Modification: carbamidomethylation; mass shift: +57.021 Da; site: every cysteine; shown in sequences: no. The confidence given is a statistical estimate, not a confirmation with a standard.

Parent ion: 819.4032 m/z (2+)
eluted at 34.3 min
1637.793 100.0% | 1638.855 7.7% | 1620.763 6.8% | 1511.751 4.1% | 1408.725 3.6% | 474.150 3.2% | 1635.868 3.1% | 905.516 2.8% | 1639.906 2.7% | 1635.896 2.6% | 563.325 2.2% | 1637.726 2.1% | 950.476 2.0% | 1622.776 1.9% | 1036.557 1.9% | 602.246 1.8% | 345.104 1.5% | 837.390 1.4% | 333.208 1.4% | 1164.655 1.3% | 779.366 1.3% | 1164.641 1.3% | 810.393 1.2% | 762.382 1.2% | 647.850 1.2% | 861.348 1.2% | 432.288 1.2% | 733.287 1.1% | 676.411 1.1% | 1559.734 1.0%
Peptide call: NDDEKMQTIMVSVK
ID confidence: 0.99
Modifications: none
Explained intensity: 76%
Backbone bonds with an ion: 10 of 13
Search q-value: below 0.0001
Neutral mass: 1636.792 Da
Peaks accounted for: {"b3": 345.104, "y4": 432.288, "b4": 474.150, "y5": 563.325, "b5": 602.246, "y6": 676.411, "b6": 733.287, "y13++": 762.382, "precursor-H2O++": 810.393, "b7": 861.348, "y8": 905.516, "y9": 1036.557, "y10": 1164.655, "y12": 1408.725, "precursor": 1637.793}

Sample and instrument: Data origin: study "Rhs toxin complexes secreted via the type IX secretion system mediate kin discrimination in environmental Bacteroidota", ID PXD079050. The sample was taken from Chryseobacterium nematophagum. Conditions of this sample: material: culture supernatant (secreted proteins); time: overnight culture; extract: TCA precipitation. Digest: trypsin. Note that the instrument was timsTOF HT.